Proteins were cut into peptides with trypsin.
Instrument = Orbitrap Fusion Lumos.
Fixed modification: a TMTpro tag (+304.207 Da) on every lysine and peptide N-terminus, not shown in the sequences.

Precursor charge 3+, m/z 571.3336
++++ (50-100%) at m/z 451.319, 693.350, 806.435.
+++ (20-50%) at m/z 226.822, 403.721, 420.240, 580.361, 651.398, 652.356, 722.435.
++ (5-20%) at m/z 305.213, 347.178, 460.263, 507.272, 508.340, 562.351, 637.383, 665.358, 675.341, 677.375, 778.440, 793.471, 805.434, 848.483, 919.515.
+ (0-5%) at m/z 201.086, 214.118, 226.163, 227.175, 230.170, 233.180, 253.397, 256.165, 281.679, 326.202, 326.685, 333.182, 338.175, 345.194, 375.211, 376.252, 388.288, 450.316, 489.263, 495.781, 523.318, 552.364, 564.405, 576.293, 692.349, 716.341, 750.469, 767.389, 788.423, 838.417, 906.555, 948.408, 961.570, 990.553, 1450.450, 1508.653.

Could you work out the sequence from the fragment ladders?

The neutral mass is 1710.979 Da for the 3+ precursor at m/z 571.3336.

From the C-terminus, the y series, with water plus one proton (19.018) as its origin:
y1 451.319: +432.301 = K(+304.21)
y2 580.361: +129.042 = E
y3 651.398: +71.037 = A
y4 722.435: +71.037 = A
y5 793.471: +71.036 = A
y6 906.555: +113.084 = L/I
Step from the last y ion to MH+: 805.43 = an unassigned stretch

The b-ion series, read from the N-terminus, with a start of 1.007 (one proton):
b1 420.240: +419.233 = possibly D, after taking off the terminal +304.21
b2 507.272: +87.032 = S
b3 693.350: +186.078 = W
b4 806.435: +113.085 = L/I
b5 919.515: +113.080 = L/I
b6 990.553: +71.038 = A

Reading, N- to C-terminus: [gap 419.233]SWLLAAAEK (unresolved stretches are given as masses). L stands for leucine or isoleucine, which have the same mass.

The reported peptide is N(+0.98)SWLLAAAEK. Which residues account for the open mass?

The gap of 419.233 is (+304.21)-N(+0.98), calculated 419.234.
Total: 1710.980 Da calculated, 1710.979 Da from the precursor.

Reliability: confident, 99%
Labelled peaks:
806.435: b4
693.350: b3
451.319: y1
651.398: y3
580.361: y2
722.435: y4
420.240: b1
507.272: b2
919.515: b5
793.471: y5
778.440: a4
305.213: cleaved tag
665.358: a3
562.351: y2-18
675.341: b3-18
281.679: y2-18^2
489.263: b2-18
256.165: int(LAA)
990.553: b6
201.086: int(AE)
906.555: y6
788.423: b4-18
214.118: int(AAA)
326.202: y3^2
226.163: y1^2
227.175: int(LL)